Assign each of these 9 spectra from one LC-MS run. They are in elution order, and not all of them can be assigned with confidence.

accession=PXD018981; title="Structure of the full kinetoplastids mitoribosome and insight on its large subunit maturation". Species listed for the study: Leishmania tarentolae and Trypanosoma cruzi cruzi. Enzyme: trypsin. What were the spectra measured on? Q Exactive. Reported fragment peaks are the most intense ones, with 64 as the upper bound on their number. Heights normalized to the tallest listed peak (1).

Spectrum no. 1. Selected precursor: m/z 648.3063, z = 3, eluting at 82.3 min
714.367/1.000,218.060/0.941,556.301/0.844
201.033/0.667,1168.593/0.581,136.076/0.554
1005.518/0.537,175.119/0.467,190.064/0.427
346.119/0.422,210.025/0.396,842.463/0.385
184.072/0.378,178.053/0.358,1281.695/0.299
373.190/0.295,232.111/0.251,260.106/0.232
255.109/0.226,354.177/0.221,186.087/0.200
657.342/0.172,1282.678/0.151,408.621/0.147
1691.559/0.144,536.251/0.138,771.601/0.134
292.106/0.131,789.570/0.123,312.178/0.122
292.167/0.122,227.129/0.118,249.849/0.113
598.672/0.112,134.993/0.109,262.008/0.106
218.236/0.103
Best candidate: GC(cam)GQC(cam)VLYYKGTPFHR - almost certain, 99%
Modified residues: carbamidomethylation on C2 and carbamidomethylation on C5
Mass error: -0.4 ppm
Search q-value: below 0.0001
From protein: Peptidyl-prolyl cis-trans isomerase (LtaPh_2214200, A0A640KGD5)
Taxon: Leishmania tarentolae
Neutral mass: 1941.897 Da
Order taken from the database: G1-C2, G3-V6, P13-F14
Matched peaks:
y1 175.119
y2 312.178
y4 556.301
y5 657.342
y6 714.367
y7 842.463
y8 1005.518
y9 1168.593
y10 1281.695
b2 218.060
a2 190.064
internal GQ 186.087
internal C(cam)V-CO 232.111
internal C(cam)V 260.106
internal YK 292.167
internal C(cam)GQ 346.119
internal C(cam)VL 373.190
internal C(cam)VLY 536.251
immonium Y 136.076

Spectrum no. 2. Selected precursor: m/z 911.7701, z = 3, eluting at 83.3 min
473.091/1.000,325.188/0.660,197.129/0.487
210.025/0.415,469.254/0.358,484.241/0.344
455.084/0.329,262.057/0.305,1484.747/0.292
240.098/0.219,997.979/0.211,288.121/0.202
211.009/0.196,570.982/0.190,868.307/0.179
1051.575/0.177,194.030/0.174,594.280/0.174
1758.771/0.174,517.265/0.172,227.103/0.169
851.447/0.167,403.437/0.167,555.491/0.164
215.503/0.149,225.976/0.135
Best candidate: TGEPVQQYSQMPVWAGPHRDHANK - about even, 60%
Neutral mass: 2732.288 Da
Matched peaks:
y4 469.254
y13 1484.747
b3 288.121
b5 484.241
b6-H2O 594.280

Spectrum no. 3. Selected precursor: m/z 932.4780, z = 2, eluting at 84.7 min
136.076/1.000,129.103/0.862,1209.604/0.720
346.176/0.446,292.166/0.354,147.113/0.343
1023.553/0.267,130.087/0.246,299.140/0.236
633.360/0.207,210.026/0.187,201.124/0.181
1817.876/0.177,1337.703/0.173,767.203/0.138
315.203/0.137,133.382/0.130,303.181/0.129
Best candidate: VTYYKGEGSFVSANTIK - highly likely, 90%
Modified residues: none
Mass error: +0.0 ppm
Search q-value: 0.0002
From protein: Dihydrolipoyl dehydrogenase (LtaPh_3235200, A0A640KRD1)
Taxon: Leishmania tarentolae
Neutral mass: 1862.941 Da
Order taken from the database: V1-T2, G6-E7, G8-V11, S12-I16
Matched peaks:
y1 147.113
y6 633.360
y10 1023.553
y12 1209.604
y13 1337.703
b2 201.124
y1-H2O 129.103
y1-NH3 130.087
b3-H2O 346.176
internal YK 292.166
immonium Y 136.076

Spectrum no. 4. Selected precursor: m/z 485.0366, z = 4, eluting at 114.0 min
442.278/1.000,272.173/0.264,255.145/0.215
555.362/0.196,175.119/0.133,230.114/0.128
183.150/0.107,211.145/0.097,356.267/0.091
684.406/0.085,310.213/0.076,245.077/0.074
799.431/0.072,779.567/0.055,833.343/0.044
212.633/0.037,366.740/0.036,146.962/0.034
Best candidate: KKVPIVLTQMDELGIPR - highly likely, 90%
Modified residues: none
Mass error: -0.3 ppm
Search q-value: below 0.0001
From protein: Pentacotripeptide-repeat region of PRORP domain-containing protein (LtaPh_2904451, A0A640KL19)
Taxon: Leishmania tarentolae
Neutral mass: 1936.117 Da
Order taken from the database: K1-V3, P4-M10, G14-I15
Matched peaks:
y1 175.119
y2 272.173
y4 442.278
y5 555.362
y6 684.406
y7 799.431
b3 356.267
y2-NH3 255.145
internal PI-CO 183.150
internal PI 211.145
internal TQ 230.114
internal DE 245.077
internal VPI 310.213

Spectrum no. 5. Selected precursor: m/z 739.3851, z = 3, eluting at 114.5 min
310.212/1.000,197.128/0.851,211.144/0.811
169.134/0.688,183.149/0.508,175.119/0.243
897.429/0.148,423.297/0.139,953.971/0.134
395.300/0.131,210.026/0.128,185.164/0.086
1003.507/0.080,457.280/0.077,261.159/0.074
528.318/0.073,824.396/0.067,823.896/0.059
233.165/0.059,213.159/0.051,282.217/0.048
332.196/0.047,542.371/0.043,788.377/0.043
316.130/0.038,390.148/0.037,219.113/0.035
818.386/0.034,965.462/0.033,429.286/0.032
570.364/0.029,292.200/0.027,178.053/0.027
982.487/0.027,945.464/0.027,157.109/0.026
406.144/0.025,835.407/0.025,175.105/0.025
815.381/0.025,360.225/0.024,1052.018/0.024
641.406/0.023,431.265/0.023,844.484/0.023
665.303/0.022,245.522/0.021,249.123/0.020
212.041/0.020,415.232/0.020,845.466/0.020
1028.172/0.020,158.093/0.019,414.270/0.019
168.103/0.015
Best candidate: LPVIFAVENNHFGMGTSARR - highly likely, 90%
Modified residues: none
Mass error: +0.6 ppm
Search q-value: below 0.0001
From protein: pyruvate dehydrogenase (acetyl-transferring) (LtaPh_1813400, A0A640KF87)
Taxon: Leishmania tarentolae
Neutral mass: 2215.133 Da
Order taken from the database: L1-P2, V7-H11, F12-R19
Matched peaks:
y1 175.119
y9 982.487
y14 2+ 788.377
y15 2+ 823.896
y16 2+ 897.429
y17 2+ 953.971
y18 2+ 1003.507
b2 211.144
b3 310.212
b4 423.297
b5 570.364
b6 641.406
y1-H2O 157.109
y1-NH3 158.093
y8-NH3 818.386
y9-NH3 965.462
y15-NH3 2+ 815.381
y17-NH3 2+ 945.464
b3-H2O 292.200
a2 183.149
a3 282.217
a4 395.300
a5 542.371
internal PV-CO 169.134
internal VI-CO 185.164
internal PV 197.128
internal VI 213.159
internal FA 219.113
internal IF-CO 233.165
internal IF 261.159
internal IFA 332.196
internal VIFA 431.265
internal PVIF 457.280
internal PVIFA 528.318
y15 2+ M+1 824.396

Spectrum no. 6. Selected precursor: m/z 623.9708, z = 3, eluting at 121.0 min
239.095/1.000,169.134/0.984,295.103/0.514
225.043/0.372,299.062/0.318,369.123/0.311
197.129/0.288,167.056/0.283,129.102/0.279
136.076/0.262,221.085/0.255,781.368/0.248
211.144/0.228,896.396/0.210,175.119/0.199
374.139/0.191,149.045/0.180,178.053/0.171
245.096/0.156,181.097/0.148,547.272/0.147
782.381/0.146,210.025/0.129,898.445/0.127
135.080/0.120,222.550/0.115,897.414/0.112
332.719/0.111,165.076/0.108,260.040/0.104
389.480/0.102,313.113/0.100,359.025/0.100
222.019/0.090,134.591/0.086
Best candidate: IPVPM(ox)EYKDAYWWR - highly likely, 90%
Modified residues: oxidation on M5
Mass error: -0.8 ppm
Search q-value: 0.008
From protein: Uncharacterized protein (LtaPh_3307201, A0A640KRR6)
Taxon: Leishmania tarentolae
Neutral mass: 1868.891 Da
Order taken from the database: I1-P2, V3-K8, A10-Y11
Matched peaks:
y1 175.119
y3 547.272
y5 781.368
y6 896.396
b2 211.144
immonium Y 136.076

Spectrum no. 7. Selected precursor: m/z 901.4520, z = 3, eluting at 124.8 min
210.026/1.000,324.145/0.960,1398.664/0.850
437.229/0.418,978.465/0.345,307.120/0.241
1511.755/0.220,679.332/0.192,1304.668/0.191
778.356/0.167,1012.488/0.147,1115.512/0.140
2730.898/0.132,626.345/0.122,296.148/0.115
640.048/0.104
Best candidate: WHLNQPGSATVLPWHSLNTADMAR - highly likely, 90%
Modified residues: none
Mass error: +5.9 ppm
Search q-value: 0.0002
From protein: Large ribosomal subunit protein uL15/eL18 domain-containing protein (LtaPh_1600200, A0A640KE63)
Taxon: Leishmania tarentolae
Neutral mass: 2701.334 Da
Order taken from the database: W1-H2, N4-Q5, P6-V11, P13-W14, S16-L17, N18-R24
Matched peaks:
y7 778.356
y9 978.465
y10 1115.512
y12 1398.664
y13 1511.755
y19 2+ 1012.488
b2 324.145
b3 437.229
b5 679.332
b12 1304.668
a2 296.148

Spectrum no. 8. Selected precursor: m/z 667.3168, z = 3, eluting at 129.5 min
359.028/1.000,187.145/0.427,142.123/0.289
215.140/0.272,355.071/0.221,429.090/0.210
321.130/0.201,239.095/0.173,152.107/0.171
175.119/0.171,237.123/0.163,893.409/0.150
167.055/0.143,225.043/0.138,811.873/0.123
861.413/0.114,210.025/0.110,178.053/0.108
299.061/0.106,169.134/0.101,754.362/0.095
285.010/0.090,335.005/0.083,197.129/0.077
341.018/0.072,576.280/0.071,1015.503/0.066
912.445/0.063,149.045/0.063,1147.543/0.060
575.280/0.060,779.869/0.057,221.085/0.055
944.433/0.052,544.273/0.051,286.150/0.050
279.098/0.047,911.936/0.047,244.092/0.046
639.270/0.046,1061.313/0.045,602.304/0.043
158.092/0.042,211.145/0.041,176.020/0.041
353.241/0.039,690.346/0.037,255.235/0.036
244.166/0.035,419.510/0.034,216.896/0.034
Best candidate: LTYDQLDQLRDWMM(ox)R - about even, 45% or LTYDQLDQLRDWM(ox)MR - about even, 45%
Same sequence; the site is what is uncertain.
From protein: Uncharacterized protein (LtaPh_3642500, A0A640KVA3)
Taxon: Leishmania tarentolae
Neutral mass: 1998.929 Da
Matched peaks (best match):
y1 175.119
y4 639.270
y8 2+ 576.280
y11 2+ 754.362
y12 2+ 811.873
y13 2+ 893.409
b2 215.140
y1-NH3 158.092
y4-CH4SO 575.280
y13-CH4SO 2+ 861.413
b2-H2O 197.129
a2 187.145

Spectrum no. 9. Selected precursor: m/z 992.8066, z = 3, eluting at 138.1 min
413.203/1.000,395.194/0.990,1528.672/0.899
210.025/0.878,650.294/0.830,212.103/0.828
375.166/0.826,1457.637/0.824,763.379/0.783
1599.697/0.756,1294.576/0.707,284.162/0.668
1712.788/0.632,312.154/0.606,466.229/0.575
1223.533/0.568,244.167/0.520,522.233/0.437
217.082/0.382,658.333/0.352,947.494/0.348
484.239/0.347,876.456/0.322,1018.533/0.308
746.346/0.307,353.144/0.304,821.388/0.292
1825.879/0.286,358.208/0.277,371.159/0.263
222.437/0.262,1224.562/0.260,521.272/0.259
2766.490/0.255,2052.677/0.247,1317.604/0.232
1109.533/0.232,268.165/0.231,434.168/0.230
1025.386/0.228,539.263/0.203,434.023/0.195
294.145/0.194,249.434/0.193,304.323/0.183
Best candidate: ESLTAPNYFQILAAYADESAYHYNPK - almost certain, 99%
Modified residues: none
Mass error: +0.1 ppm
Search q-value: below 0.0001
From protein: Uncharacterized protein (LtaPh_2409100, A0A640KI98)
Taxon: Leishmania tarentolae
Neutral mass: 2975.398 Da
Order taken from the database: E1-S2, L3-Q10, D17-A20, P25-K26
Matched peaks:
y2 244.167
y3 358.208
y4 521.272
y5 658.333
y6 821.388
y10 1223.533
y11 1294.576
y12 1457.637
y13 1528.672
y14 1599.697
y15 1712.788
y16 1825.879
b2 217.082
b3-H2O 312.154
b4-H2O 413.203
b5-H2O 484.239
internal PN 212.103
internal PNY 375.166
internal PNYF 522.233
internal PNYFQ 650.294
internal PNYFQI 763.379